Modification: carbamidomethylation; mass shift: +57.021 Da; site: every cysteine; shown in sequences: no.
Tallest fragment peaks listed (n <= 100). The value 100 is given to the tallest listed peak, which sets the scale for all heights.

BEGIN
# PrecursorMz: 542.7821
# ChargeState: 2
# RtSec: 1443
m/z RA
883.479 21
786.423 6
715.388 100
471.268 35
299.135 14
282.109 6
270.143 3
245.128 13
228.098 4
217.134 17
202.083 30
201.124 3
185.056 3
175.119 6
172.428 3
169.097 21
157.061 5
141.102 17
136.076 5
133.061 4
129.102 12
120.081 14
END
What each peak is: {"715.388": "y7", "471.268": "y5", "202.083": "b2", "883.479": "y9", "169.097": "int(PA)", "217.134": "int(PF-CO)", "141.102": "int(PA-CO)", "299.135": "b3", "120.081": "imm(F)", "245.128": "int(PF)", "175.119": "y1", "282.109": "b3-NH3", "786.423": "y8", "185.056": "b2-NH3"}
Leading candidate: SNPAPFPAGAR
Estimated confidence: very strong
Chemical formula: C48H73N15O14 | Mass error: +3.2 ppm | Matched intensity: 88% | Source protein: Decreased expression in renal and prostate cancer protein (DERPC, P0CG12) | Location: 81-91 | Peptide ends: one end was not made by the enzyme

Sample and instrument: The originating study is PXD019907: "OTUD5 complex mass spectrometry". The biological material was derived from Homo sapiens. Affinity purification of Flag-tagged OTUD5 from nuclear extracts of a stable Hep3B cell line to identify interacting proteins, in particular E3 ubiquitin ligases. Digestion was done with trypsin. For these measurements the instrument was Q Exactive HF and fragmentation was done by HCD.